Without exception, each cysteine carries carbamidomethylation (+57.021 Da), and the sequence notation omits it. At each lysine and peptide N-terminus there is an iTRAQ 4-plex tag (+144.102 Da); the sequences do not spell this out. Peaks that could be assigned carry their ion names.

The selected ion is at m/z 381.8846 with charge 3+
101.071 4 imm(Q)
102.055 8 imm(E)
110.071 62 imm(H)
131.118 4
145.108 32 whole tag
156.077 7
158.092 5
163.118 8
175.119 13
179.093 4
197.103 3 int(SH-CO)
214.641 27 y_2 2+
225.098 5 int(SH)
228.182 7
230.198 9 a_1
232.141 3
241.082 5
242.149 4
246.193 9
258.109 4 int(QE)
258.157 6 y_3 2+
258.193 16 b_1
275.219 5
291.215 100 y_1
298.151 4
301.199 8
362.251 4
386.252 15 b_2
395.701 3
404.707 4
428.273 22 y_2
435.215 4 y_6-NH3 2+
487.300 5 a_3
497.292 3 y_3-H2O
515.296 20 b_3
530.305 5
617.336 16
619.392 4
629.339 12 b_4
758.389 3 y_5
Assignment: IQENSHK
Match probability: 99%
Mods: only the fixed ones | Formula: C43[13C]6H82N14[15N]2O15 | Theoretical neutral mass: 1142.6288 Da | Explained intensity: 75% | Cleavages seen: 6 of 6 | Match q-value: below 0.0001 | Protein match: Actin-like 11 (Actl11, Q9D5V1) | Protein positions: 358-364

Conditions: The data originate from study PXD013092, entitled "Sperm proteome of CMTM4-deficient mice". Organism: Mus musculus. Sample details: material: sperm; itraq mix: Cmtm4 knockout and wild type. The protease here was trypsin. Note that the instrument was Q Exactive.